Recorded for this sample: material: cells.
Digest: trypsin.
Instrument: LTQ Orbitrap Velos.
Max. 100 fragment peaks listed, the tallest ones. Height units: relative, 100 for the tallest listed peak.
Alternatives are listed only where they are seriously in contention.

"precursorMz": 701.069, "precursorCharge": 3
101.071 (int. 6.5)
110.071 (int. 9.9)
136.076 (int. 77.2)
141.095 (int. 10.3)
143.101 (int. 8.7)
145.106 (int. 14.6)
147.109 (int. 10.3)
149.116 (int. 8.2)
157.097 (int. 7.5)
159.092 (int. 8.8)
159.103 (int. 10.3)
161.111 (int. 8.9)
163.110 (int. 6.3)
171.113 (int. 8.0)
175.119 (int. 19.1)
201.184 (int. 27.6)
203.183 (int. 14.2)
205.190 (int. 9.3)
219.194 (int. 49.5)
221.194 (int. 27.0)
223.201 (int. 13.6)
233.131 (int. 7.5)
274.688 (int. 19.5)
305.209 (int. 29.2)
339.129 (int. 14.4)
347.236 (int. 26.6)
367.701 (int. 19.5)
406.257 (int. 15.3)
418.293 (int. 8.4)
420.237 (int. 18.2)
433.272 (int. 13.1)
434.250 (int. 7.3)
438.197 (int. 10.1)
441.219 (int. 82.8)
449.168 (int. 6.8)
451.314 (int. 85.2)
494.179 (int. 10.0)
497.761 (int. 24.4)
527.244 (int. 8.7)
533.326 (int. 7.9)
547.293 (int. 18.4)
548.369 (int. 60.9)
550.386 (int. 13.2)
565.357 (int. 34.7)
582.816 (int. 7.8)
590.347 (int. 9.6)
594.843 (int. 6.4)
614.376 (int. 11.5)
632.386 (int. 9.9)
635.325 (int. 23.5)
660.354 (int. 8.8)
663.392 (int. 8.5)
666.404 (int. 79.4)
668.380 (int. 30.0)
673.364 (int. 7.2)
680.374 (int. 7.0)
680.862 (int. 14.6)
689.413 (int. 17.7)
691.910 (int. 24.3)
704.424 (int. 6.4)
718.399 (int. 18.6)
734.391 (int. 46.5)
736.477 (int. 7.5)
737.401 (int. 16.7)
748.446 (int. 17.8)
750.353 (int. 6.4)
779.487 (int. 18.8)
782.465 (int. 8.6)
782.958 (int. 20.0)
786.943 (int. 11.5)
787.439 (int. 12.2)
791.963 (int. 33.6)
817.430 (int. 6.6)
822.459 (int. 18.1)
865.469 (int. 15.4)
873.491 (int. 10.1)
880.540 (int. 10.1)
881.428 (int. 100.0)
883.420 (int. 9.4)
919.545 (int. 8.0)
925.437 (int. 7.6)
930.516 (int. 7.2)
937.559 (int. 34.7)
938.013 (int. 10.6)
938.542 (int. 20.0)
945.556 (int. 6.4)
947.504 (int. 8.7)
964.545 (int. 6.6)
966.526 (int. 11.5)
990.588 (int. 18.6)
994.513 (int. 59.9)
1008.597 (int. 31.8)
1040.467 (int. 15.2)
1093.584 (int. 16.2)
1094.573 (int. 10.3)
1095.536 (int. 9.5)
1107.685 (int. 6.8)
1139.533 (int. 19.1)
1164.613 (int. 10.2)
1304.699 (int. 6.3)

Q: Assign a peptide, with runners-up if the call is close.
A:
* (+304.21)-QSDVM(+15.99)IVAGTLTNK(+304.21) (prob. 99%)

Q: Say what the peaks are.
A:
b5 881.428
y1 451.314
y3 666.404
b6 994.513
b4 734.391
y2 565.357
y6 937.559
y7 1008.597
intact tag 305.209
b3 635.325
y4 779.487
y7-H2O 990.588
b7 1093.584
b1 433.272
b8 1164.613
y5 880.540
y6-H2O 919.545
b6-CH4SO 930.516
internal SDVM(+15.99) 449.168
b5-CH4SO 817.430
imm Q 101.071

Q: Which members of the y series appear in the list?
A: y1, y2, y3, y4, y5, y6 and y7.

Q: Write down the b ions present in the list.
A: b1, b3, b4, b5, b6, b7 and b8.

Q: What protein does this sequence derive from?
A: NADH:ubiquinone oxidoreductase-like 20kDa subunit domain-containing protein (PTTT1_LOCUS39889, A0A8J9X5B7), residues 69 to 82.

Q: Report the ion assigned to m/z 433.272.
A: m/z: 433.272 | Ion: b1 | Description: the first residue (Q), charge 1+